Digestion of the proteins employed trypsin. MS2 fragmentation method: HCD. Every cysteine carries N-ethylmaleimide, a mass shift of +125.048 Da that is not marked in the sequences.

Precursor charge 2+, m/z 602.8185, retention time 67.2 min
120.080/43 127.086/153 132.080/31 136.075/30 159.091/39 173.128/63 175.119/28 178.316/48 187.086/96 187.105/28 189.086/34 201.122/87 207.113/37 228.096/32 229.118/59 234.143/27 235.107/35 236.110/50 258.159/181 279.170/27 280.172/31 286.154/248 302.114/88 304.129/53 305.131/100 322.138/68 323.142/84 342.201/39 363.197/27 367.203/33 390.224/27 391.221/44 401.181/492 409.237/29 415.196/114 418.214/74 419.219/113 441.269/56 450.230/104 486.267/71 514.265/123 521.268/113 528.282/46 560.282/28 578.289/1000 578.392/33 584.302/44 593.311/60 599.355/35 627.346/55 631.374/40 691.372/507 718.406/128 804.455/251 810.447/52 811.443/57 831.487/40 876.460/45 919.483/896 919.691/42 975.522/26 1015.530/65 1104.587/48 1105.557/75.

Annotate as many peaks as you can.
175.119 = y1+ +R; 363.197 = y3+ +TS; 450.230 = y4+ +S; 521.268 = y5+ +A; 578.289 = y6+ +G; 691.372 = y7+ +L; 804.455 = y8+ +L; 919.483 = y9+ +D; 1105.557 = y10+ +W; 286.154 = b2+ +VW; 401.181 = b3+ +D; 514.265 = b4+ +L; 627.346 = b5+ +L; 560.282 = y6-H2O+; 258.159 = a2+; 486.267 = a4+; 599.355 = a5+; 189.086 = internal ST; 201.122 = internal DL-CO; 229.118 = internal DL; 302.114 = internal WD; 342.201 = internal DLL; 415.196 = internal WDL; 528.282 = internal WDLL; 159.091 = immonium W

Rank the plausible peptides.
- VWDLLGASTSR | 0.99

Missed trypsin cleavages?
It has none.

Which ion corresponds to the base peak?
m/z 578.289, ion y6+, the last 6 residues (GASTSR), charge 1+.

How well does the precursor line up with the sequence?
The calculated value is m/z 602.8197, and the resulting error is -1.9 ppm.